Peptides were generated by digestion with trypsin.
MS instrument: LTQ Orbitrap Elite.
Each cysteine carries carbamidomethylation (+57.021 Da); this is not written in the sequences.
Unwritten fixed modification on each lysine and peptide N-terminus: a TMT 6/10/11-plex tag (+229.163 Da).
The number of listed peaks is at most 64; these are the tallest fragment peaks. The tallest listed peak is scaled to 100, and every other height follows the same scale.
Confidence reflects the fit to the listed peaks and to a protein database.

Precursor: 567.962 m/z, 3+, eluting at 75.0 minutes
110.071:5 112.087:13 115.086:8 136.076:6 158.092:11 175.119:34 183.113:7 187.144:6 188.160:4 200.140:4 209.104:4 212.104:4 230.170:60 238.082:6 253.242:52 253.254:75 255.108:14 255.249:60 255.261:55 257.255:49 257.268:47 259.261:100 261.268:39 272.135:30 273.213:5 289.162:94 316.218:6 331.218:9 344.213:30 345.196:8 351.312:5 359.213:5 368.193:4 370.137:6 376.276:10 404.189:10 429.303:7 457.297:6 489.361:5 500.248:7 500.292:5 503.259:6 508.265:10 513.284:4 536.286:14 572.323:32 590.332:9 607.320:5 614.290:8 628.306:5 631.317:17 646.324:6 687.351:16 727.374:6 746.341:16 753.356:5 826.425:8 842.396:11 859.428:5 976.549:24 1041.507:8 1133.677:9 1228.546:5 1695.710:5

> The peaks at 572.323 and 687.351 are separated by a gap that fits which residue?
Gap of 115.028 observed, consistent with residue mass 115.027 for asparagine (N) with deamidation.

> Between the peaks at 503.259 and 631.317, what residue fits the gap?
Gap: 128.058 | Match: glutamine (Q) | Residue mass: 128.059

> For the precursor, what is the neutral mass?
1700.864 Da, obtained as 3 × (m/z − 1.00728).

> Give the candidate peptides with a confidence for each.
#1 NIDN[+0.9840]RLDQVDNR (99%)

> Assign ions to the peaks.
175.119 y1; 289.162 y2; 404.189 y3; 503.259 y4; 631.317 y5; 746.341 y6; 859.428 y7; 508.265 y8++; 344.213 b1; 457.297 b2; 572.323 b3; 687.351 b4; 536.286 b7++; 158.092 y1-NH3; 272.135 y2-NH3; 614.290 y5-NH3; 842.396 y7-NH3; 1228.546 y10-NH3; 826.425 b5-NH3; 316.218 a1; 429.303 a2; 500.248 internal-IDN[+0.9840]R; 112.087 Imm-R-NH3; 230.170 whole tag

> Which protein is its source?
Uncharacterized protein (MGAL_10B050894, A0A8B6H2S7), residues 132 to 143; it is shared, with other genes numbering 1.

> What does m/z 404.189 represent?
What appears at m/z 404.189 is y3, namely the last 3 residues (DNR), charge 1+.

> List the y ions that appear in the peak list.
y1, y2, y3, y4, y5, y6, y7 and y8.

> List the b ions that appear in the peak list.
b1, b2, b3, b4 and b7.